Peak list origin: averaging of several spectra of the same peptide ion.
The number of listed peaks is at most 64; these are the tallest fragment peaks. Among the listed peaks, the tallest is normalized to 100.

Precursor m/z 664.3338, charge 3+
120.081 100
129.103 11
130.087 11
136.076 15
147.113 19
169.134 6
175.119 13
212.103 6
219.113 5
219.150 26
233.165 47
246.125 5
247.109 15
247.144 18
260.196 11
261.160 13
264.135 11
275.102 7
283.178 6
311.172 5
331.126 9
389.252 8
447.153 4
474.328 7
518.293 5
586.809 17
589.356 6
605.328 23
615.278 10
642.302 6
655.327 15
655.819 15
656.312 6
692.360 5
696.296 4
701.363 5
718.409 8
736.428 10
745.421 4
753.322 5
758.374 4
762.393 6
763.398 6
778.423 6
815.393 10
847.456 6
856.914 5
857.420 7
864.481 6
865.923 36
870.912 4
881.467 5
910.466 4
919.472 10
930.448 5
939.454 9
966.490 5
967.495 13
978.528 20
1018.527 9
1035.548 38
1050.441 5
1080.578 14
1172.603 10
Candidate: LFTNDLDHGPYISETLR
Conf.: 99%
Modifications: none | Elemental formula: C89H135N23O29 | Bonds covered: 13 of 16 | From protein: DNA-directed RNA polymerase subunit beta (rpoB, P0A8V2)
Fragment matches: immonium F at 120.081, immonium Y at 136.076, y1 at 175.119, a2 at 233.165, b2 at 261.160, int(TND) at 331.126, y3 at 389.252, y4 at 518.293, y10++ at 586.809, y5 at 605.328, y6 at 718.409, y13++ at 758.374, y14++ at 815.393, y15-H2O++ at 856.914, y15-NH3++ at 857.420, y15++ at 865.923, y7 at 881.467, y16-H2O++ at 930.448, y16++ at 939.454, y8 at 978.528, y9-NH3 at 1018.527, y9 at 1035.548, y10 at 1172.603

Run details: Species sampled: Escherichia coli. Dissociation method: HCD.